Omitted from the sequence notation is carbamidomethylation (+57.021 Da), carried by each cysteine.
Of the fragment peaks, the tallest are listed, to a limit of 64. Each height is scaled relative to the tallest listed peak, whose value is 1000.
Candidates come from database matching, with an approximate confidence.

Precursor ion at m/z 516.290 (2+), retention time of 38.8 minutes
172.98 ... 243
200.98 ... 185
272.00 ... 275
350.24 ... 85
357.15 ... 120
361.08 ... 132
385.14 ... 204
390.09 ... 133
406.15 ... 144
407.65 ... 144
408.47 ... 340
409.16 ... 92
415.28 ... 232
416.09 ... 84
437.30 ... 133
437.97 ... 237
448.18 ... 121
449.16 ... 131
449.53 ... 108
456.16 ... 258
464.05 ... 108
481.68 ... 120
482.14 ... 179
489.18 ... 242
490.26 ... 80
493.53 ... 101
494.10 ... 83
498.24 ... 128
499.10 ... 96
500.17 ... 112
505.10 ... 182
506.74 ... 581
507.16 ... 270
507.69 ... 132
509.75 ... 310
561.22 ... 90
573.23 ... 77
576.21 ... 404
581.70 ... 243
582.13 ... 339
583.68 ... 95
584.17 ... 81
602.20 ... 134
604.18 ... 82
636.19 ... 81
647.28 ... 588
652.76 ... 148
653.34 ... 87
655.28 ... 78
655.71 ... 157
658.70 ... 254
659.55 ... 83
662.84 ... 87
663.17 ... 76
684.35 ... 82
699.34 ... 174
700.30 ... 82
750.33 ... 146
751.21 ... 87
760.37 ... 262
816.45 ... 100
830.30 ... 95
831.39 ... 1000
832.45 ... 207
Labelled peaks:
y4 505.10
y5 576.21
y6 647.28
y7 760.37
y8 831.39
b2 200.98
b3 272.00
b4 385.14
b5 456.16
a2 172.98
a4 357.15
precursor-18^2+ 507.16
y8 13C 832.45
Possible sequences: {"AEALAAEKTK": "unlikely", "SIALAAVDGSK": "unlikely"}
More than one peptide fits the precursor and some of the fragments.
Measured neutral mass: 1030.565 Da

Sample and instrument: organism=Rhizobium cf. leguminosarum. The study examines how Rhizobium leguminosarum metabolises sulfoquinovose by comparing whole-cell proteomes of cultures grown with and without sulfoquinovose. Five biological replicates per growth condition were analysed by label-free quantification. Proteolysis: trypsin. Fragment spectra were generated by CID and measured on LTQ Orbitrap Elite. MS2 resolution: low (0.5 m/z tolerance).